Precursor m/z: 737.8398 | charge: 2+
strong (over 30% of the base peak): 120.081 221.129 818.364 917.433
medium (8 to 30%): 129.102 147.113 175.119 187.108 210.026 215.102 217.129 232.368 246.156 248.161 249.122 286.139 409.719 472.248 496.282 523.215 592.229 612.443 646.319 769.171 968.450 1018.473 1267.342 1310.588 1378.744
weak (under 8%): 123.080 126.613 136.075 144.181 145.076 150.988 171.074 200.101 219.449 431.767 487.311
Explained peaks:
m/z 175.12: y1
m/z 187.11: a2
m/z 215.10: b2
m/z 246.16: y2
m/z 286.14: b3
m/z 472.25: y4
m/z 646.32: y6
m/z 818.36: y8
m/z 917.43: y9
m/z 1018.47: y10
Top hit: VDAGNTVGDSSPEAR (0.99)
Mods: none
Formula: C58H95N19O26
Calculated mass: 1473.6696 Da
Error: -3.1 ppm
Share of listed intensity explained: 47%
Bonds covered: 9 of 14
Residues the ladder does not order: V1-D2, G4-N5, G8-D9, P12-E13

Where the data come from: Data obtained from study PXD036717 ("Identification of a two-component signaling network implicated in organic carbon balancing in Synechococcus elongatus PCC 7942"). The sample material stems from Synechococcus elongatus PCC 7942 = FACHB-805. Recorded for this sample: strain: PCC 7942; material: cells; genotype: sucrose export strain (CscB-SPS); extract: streptavidin-enriched biotinylated proteins; comparison: ManS-APEX2 bait versus parent strain without fusion. Digestion protease: trypsin. What were the spectra measured on? Q Exactive. Processing: isotope clusters collapsed and converted to charge 1; other peaks left as measured.